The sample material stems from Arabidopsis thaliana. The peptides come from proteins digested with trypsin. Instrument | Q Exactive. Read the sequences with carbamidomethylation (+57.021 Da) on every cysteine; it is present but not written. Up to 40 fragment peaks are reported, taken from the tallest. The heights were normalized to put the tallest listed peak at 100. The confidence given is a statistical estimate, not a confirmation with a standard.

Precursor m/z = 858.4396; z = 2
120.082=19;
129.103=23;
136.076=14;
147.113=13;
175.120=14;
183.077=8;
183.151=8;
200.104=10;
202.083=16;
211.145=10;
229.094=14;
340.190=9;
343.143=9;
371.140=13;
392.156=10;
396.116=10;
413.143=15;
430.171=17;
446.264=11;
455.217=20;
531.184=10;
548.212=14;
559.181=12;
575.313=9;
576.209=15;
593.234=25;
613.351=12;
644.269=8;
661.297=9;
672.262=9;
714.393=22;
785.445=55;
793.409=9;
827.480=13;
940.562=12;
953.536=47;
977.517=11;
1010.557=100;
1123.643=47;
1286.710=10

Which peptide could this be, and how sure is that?
SNNNYLGPAPLEDIAK (very strong, 99%)

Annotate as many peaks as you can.
m/z 129.103: y1-H2O+
m/z 136.076: immonium Y
m/z 147.113: y1+
m/z 183.151: internal PL-CO
m/z 202.083: b2+
m/z 211.145: internal PL
m/z 229.094: internal NN
m/z 340.190: internal PLE
m/z 392.156: internal NNY
m/z 413.143: b4-NH3+
m/z 430.171: b4+
m/z 446.264: y4+
m/z 455.217: internal PLED
m/z 575.313: y5+
m/z 576.209: b5-NH3+
m/z 593.234: b5+
m/z 785.445: y7+
m/z 953.536: y9+
m/z 1010.557: y10+
m/z 1123.643: y11+
m/z 1286.710: y12+